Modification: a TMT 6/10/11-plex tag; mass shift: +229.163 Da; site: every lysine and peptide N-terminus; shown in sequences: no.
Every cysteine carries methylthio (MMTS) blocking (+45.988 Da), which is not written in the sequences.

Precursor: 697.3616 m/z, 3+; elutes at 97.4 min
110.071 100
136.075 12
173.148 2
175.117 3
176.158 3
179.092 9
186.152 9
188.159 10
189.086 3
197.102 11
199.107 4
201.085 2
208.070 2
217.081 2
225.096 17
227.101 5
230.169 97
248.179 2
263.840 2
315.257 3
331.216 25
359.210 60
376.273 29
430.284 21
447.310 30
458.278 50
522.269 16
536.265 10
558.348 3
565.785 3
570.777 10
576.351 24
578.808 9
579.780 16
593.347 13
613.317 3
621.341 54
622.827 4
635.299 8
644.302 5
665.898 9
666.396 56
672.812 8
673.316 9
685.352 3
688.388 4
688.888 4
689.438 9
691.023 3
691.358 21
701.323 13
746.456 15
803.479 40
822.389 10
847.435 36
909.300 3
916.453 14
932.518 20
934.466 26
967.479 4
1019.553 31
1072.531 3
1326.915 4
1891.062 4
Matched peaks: 110.071: immonium H | 136.075: immonium Y | 189.086: internal ES-CO | 197.102: internal SH-CO | 199.107: internal PE-CO | 201.085: internal EA | 217.081: internal ES | 225.096: internal SH | 227.101: internal PE | 230.169: tag ion | 331.216: a1 | 359.210: b1 | 376.273: y1 | 430.284: a2 | 447.310: y2 | 458.278: b2 | 536.265: b7++ | 570.777: b8-H2O++ | 576.351: y3 | 578.808: y9++ | 579.780: b8++ | 593.347: a3 | 613.317: y10-H2O++ | 621.341: b3 | 635.299: b9-H2O++ | 644.302: b9++ | 672.812: b10++ | 673.316: b10++ M+1 | 689.438: y4 | 691.358: precursor-H2O+++ | 701.323: b11++ | 746.456: y5 | 803.479: y6 | 822.389: b13++ | 847.435: b5 | 916.453: b6-H2O | 932.518: y7 | 934.466: b6 | 1019.553: y8
Peptide candidates:
* EVYPESHSEGGLEAK [0.99]
Mods: only the fixed ones
Error: -5.0 ppm
From protein: Armadillo repeat-containing X-linked protein 1 (Armcx1, Q5U310)
Taxon: Rattus norvegicus
Precursor neutral mass: 2089.063 Da
Order taken from the database: P4-E5

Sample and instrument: Organisms in this study: Mus musculus and Rattus norvegicus. The digest was prepared with trypsin. Acquired on Q Exactive HF.